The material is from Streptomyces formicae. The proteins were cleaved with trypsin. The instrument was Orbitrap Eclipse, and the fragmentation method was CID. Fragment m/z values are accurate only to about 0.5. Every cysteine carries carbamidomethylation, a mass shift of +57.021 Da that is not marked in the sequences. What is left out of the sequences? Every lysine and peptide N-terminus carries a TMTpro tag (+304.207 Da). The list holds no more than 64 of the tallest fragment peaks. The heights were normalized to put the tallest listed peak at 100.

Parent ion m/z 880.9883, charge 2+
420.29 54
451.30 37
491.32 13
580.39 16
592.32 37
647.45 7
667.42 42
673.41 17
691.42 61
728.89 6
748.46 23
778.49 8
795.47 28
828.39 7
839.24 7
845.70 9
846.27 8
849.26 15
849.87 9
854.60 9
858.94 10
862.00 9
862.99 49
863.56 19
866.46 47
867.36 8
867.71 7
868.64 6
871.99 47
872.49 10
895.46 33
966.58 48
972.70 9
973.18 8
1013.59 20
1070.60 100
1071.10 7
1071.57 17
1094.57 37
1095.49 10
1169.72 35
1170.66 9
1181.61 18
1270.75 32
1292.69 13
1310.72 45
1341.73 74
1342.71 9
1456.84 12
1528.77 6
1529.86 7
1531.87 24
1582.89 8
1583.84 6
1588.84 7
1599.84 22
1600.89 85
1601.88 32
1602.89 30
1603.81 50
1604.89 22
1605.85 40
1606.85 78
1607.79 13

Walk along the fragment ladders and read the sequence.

For precursor m/z 880.9883 and charge 2+: neutral mass 1759.962 Da.

y series, read from the C-terminus, beginning at water plus a proton (19.018):
y1 451.30: +432.28 = K(+304.21)
y2 580.39: +129.09 = E
y3 667.42: +87.03 = S
y4 795.47: +128.05 = Q
y5 866.46: +70.99 = A
y6 1013.59: +147.13 = F
y7 1070.60: +57.01 = G
y8 1169.72: +99.12 = V
y9 1270.75: +101.03 = T
y10 1341.73: +70.98 = A
Between the last y ion and the whole peptide (MH+): 419.24 = D with the terminal +304.21

We read the b series from the N-terminus, starting from a proton (1.007):
b1 420.29: +419.28 = D with the terminal +304.21
b2 491.32: +71.03 = A
b3 592.32: +101.00 = T
b4 691.42: +99.10 = V
b5 748.46: +57.04 = G
b6 895.46: +147.00 = F
b7 966.58: +71.12 = A
b8 1094.57: +127.99 = Q
b9 1181.61: +87.04 = S
b10 1310.72: +129.11 = E
Mass difference, last b ion to MH+ minus H2O: 432.24 = K(+304.21)

Matched to DATVGFAQSEK, 1759.960 Da calc.

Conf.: secure
Fragment annotation: 1070.60 y7, 1341.73 y10, 691.42 b4, 420.29 b1, 966.58 b7, 866.46 y5, 871.99 prec-H2O^2+, 1310.72 b10, 667.42 y3, 1094.57 b8, 592.32 b3, 451.30 y1, 1169.72 y8, 895.46 b6, 1270.75 y9, 795.47 y4, 748.46 b5, 1013.59 y6, 1181.61 b9, 673.41 b4-H2O, 580.39 y2, 491.32 b2, 1292.69 b10-H2O, 1095.49 b8 isotope, 1342.71 y10 isotope, 1170.66 y8 isotope, 867.36 y5 isotope, 778.49 y4-NH3